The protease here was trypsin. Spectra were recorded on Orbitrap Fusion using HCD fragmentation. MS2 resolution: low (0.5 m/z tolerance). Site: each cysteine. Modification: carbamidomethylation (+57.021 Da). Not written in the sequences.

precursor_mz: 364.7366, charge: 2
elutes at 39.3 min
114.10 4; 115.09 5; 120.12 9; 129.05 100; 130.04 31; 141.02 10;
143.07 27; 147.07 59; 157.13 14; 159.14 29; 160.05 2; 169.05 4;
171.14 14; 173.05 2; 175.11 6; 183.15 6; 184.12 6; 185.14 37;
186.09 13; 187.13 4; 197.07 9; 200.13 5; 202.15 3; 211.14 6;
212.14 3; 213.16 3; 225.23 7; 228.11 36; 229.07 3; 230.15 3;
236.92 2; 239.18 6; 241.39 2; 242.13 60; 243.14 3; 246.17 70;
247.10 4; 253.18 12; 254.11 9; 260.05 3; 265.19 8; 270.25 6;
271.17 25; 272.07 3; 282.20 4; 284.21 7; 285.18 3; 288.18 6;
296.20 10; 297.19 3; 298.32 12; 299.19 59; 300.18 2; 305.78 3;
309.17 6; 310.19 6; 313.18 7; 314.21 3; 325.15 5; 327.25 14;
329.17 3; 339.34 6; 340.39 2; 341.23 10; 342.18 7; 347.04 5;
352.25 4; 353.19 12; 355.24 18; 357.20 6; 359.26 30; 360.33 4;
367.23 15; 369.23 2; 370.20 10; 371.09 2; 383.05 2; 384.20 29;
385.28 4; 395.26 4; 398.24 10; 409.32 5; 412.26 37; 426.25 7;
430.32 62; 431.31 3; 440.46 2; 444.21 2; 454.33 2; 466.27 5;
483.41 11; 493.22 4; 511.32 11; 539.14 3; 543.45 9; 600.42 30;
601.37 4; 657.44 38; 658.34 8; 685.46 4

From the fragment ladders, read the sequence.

Neutral mass 727.459 Da (precursor m/z 364.7366, 2+).

We read the y series from the C-terminus, starting from water plus a proton (19.018):
y1 147.07: +128.05 = K/Q
y2 246.17: +99.10 = V
y3 359.26: +113.09 = L/I
y4 430.32: +71.06 = A
y5 543.45: +113.13 = L/I
y6 600.42: +56.97 = G
y7 657.44: +57.02 = G
Remaining mass between the last y ion and MH+: 71.03 = A

b series, N-terminal end first, starting from the mass of a proton (1.007):
b(n) 129.05: +128.04 = a gap that may be K/Q, or A + G (this step gives no order)
b(n) 186.09: +57.04 = G
b(n) 299.19: +113.10 = L/I
b(n) 370.20: +71.01 = A
b(n) 483.41: +113.21 = L/I
Delta (MH+ - H2O - last b): 227.05 = a gap that may be A + R, or K/Q + V, or L/I + N (this step gives no order)

The peptide comes out as AGGLALVK, calculated mass 727.459 Da. The steps do not tell L from I or K from Q, so the letters chosen there are not shown by the ladders.

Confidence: 99%
Annotated peaks: 129.05 is b2, 147.07 is y1, 186.09 is b3, 228.11 is y2-H2O, 246.17 is y2, 271.17 is a4, 299.19 is b4, 341.23 is y3-H2O, 352.25 is b5-H2O, 359.26 is y3, 360.33 is y3+i, 370.20 is b5, 371.09 is b5+i, 430.32 is y4, 431.31 is y4+i, 483.41 is b6, 543.45 is y5, 600.42 is y6, 601.37 is y6+i, 657.44 is y7, 658.34 is y7+i